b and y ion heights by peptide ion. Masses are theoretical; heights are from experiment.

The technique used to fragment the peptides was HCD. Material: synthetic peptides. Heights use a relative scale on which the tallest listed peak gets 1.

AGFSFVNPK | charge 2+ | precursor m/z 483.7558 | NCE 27
129.066|0.08 [b2]
147.113|0.17 [y1]
244.166|0.28 [y2]
276.134|0.14 [b3]
358.208|0.19 [y3]
363.166|0.15 [b4]
419.727|0.21 [y7(2+)]
448.237|0.04 [y8(2+)]
457.277|0.48 [y4]
510.235|0.03 [b5]
604.345|0.77 [y5]
691.377|1.00 [y6]
838.446|0.19 [y7]
895.467|0.18 [y8]

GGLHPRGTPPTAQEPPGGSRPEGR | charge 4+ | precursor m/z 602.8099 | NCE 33
175.119|0.01 [y1]
181.095|0.01 [y3(2+)]
232.140|0.08 [y2]
304.826|0.01 [y9(3+)]
309.677|0.01 [b6(2+)]
365.193|0.11 [b4]
379.699|0.04 [y7(2+)]
388.712|0.07 [b8(2+)]
408.210|0.02 [y8(2+)]
437.238|0.07 [b9(2+)]
456.736|0.15 [y9(2+)]
458.236|0.05 [y4]
485.764|0.06 [b10(2+)]
505.262|1.00 [y10(2+)]
512.590|0.02 [y15(3+)]
536.288|0.09 [b11(2+)]
544.941|0.21 [y16(3+)]
569.784|0.17 [y11(2+)]
571.807|0.07 [b12(2+)]
597.631|0.01 [y18(3+)]
633.813|0.21 [y12(2+)]
635.836|0.09 [b13(2+)]
649.665|0.01 [y19(3+)]
669.331|0.20 [y13(2+)]
682.016|0.36 [y20(3+)]
683.352|0.02 [b21(3+)]
700.357|0.09 [b14(2+)]
701.369|0.03 [y6]
719.855|0.17 [y14(2+)]
727.702|0.10 [y21(3+)]
768.382|0.21 [y15(2+)]
776.416|0.15 [b8]
816.908|0.05 [y16(2+)]
1009.517|0.02 [y10]
1071.569|0.02 [b11]
1142.607|0.03 [b12]

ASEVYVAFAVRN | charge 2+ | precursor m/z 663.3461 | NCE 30
133.061|0.01 [y1]
159.076|0.12 [b2]
288.119|0.37 [b3]
289.162|0.13 [y2]
387.187|0.22 [b4]
388.230|0.11 [y3]
459.267|0.19 [y4]
550.251|0.08 [b5]
606.336|0.42 [y5]
649.319|0.03 [b6]
677.373|0.82 [y6]
720.356|0.01 [b7]
776.441|0.65 [y7]
939.505|1.00 [y8]
1038.573|0.21 [y9]
1167.616|0.04 [y10]
1193.631|0.01 [b11]

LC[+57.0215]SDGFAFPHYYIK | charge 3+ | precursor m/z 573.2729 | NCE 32
147.113|0.15 [y1]
260.197|0.07 [y2]
274.122|0.23 [b2]
361.154|0.11 [b3]
362.195|0.08 [y5(2+)]
410.721|0.19 [y6(2+)]
423.260|0.12 [y3]
476.181|0.01 [b4]
484.255|0.06 [y7(2+)]
519.774|0.06 [y8(2+)]
586.324|0.21 [y4]
593.308|0.04 [y9(2+)]
621.819|0.06 [y10(2+)]
679.332|0.05 [y11(2+)]
722.848|0.09 [y12(2+)]
723.382|0.20 [y5]
751.308|0.01 [b7]
802.864|0.02 [y13(2+)]
820.435|1.00 [y6]
967.504|0.28 [y7]
1038.541|0.31 [y8]
1242.631|0.08 [y10]
1357.658|0.04 [y11]

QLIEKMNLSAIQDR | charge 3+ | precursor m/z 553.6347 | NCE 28
175.119|0.16 [y1]
242.150|0.10 [b2]
266.148|0.08 [y4(2+)]
290.146|0.04 [y2]
345.182|0.03 [y6(2+)]
355.234|0.02 [b3]
418.204|0.43 [y3]
531.289|0.52 [y4]
588.314|0.19 [y10(2+)]
602.326|0.68 [y5]
652.835|0.29 [y11(2+)]
689.358|1.00 [y6]
709.377|0.58 [y12(2+)]
743.412|0.02 [b6]
765.919|0.11 [y13(2+)]
802.442|0.12 [y7]
916.485|0.12 [y8]
1047.525|0.11 [y9]

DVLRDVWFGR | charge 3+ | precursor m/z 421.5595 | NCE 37
175.119|0.49 [y1]
190.108|0.01 [y3(2+)]
232.140|0.41 [y2]
328.187|0.02 [b3]
379.209|1.00 [y3]
468.246|0.12 [y7(2+)]
484.288|0.27 [b4]
516.269|0.04 [b8(2+)]
524.788|0.69 [y8(2+)]
565.288|0.44 [y4]
574.322|0.03 [y9(2+)]
599.315|0.81 [b5]
664.357|0.20 [y5]
698.383|0.14 [b6]
779.383|0.23 [y6]
884.462|0.02 [b7]

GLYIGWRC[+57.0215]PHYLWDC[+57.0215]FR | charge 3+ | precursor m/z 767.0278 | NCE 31
171.113|0.15 [b2]
175.119|0.23 [y1]
322.187|0.03 [y2]
334.176|0.50 [b3]
447.260|0.03 [b4]
482.218|0.54 [y3]
503.750|0.02 [b8(2+)]
504.282|0.01 [b5]
597.245|0.17 [y4]
598.769|0.05 [y8(2+)]
620.806|0.40 [b10(2+)]
647.295|0.05 [y9(2+)]
702.338|0.19 [b11(2+)]
727.311|0.02 [y10(2+)]
758.880|0.12 [b12(2+)]
783.324|0.48 [y5]
805.361|0.08 [y11(2+)]
846.462|0.05 [b7]
896.408|0.58 [y6]
898.401|0.21 [y12(2+)]
909.433|0.07 [b14(2+)]
926.912|1.00 [y13(2+)]
983.454|0.52 [y14(2+)]
989.448|0.02 [b15(2+)]
1006.493|0.08 [b8]
1059.472|0.42 [y7]
1062.982|0.02 [b16(2+)]
1064.985|0.38 [y15(2+)]
1103.546|0.02 [b9]
1196.531|0.05 [y8]
1240.604|0.06 [b10]
1293.583|0.09 [y9]
1453.614|0.03 [y10]

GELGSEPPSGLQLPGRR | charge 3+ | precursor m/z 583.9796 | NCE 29
175.119|0.04 [y1]
187.071|0.15 [b2]
300.155|0.04 [b3]
357.177|0.02 [b4]
444.209|0.01 [b5]
448.775|0.01 [y8(2+)]
485.294|0.01 [y4]
492.291|0.01 [y9(2+)]
540.817|0.08 [y10(2+)]
573.251|0.01 [b6]
589.344|1.00 [y11(2+)]
598.378|0.01 [y5]
653.865|0.11 [y12(2+)]
697.381|0.21 [y13(2+)]
725.892|0.71 [y14(2+)]
782.434|0.19 [y15(2+)]
1177.680|0.01 [y11]

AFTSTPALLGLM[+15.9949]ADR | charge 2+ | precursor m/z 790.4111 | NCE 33
175.119|0.11 [y1]
219.113|0.36 [b2]
290.146|0.02 [y2]
320.160|0.25 [b3]
361.183|0.06 [y3]
407.193|0.02 [b4]
452.750|0.01 [y8(2+)]
508.218|0.06 [y4]
536.795|0.15 [y10(2+)]
587.318|0.03 [y11(2+)]
621.302|0.04 [y5]
678.324|0.32 [y6]
791.408|0.22 [y7]
904.492|0.12 [y8]
975.529|0.07 [y9]
1072.582|1.00 [y10]
1173.630|0.08 [y11]
1260.662|0.09 [y12]
1361.709|0.05 [y13]

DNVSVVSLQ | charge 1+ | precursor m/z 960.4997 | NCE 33
147.076|0.23 [y1]
230.077|1.00 [b2]
260.160|0.14 [y2]
329.146|0.88 [b3]
416.178|0.46 [b4]
515.246|0.25 [b5]
614.314|0.13 [b6]
701.346|0.16 [b7]
814.430|0.04 [b8]

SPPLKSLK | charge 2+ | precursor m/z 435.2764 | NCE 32
147.113|0.12 [y1]
185.092|0.25 [b2]
260.197|0.02 [y2]
282.145|0.02 [b3]
343.234|0.13 [y6(2+)]
347.229|0.09 [y3]
391.760|0.36 [y7(2+)]
395.229|0.02 [b4]
475.324|0.08 [y4]
523.324|0.01 [b5]
588.408|0.08 [y5]
685.461|1.00 [y6]
782.513|0.02 [y7]